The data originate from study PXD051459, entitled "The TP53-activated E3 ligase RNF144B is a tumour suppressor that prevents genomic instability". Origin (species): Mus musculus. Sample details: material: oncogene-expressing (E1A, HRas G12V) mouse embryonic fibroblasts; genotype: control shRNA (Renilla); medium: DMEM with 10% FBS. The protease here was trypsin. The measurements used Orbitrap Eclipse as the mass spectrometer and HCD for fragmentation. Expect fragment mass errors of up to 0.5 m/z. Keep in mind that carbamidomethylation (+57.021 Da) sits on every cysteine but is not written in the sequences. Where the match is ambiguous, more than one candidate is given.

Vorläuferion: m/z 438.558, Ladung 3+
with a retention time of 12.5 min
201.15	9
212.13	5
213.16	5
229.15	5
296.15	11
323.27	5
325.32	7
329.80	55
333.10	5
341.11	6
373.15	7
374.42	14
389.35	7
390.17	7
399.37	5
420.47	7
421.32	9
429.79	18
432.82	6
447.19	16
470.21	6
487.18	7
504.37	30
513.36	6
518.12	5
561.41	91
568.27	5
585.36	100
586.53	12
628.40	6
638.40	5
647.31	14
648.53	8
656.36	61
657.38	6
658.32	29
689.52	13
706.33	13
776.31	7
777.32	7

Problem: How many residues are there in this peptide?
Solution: 14 residues in total.

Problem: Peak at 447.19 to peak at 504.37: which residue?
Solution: A residue mass of 57.02, that of glycine (G), matches the observed gap of 57.18.

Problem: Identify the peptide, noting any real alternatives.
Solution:
#1 RELADAPGGGGGTR | 99%

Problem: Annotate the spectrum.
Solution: 329.80 -> y8(2+); 333.10 -> y3; 399.37 -> b3; 447.19 -> y5; 470.21 -> b4; 504.37 -> y6; 561.41 -> y7; 568.27 -> b5-NH3; 585.36 -> b5; 586.53 -> b5+i; 638.40 -> b6-H2O; 656.36 -> b6; 657.38 -> b6+i; 658.32 -> y8

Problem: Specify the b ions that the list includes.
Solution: b3, b4, b5 and b6.

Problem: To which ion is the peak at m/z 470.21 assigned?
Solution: m/z 470.21 corresponds to b4, i.e. the first 4 residues (RELA), charge 1+.

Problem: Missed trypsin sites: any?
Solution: 1 missed, following R1.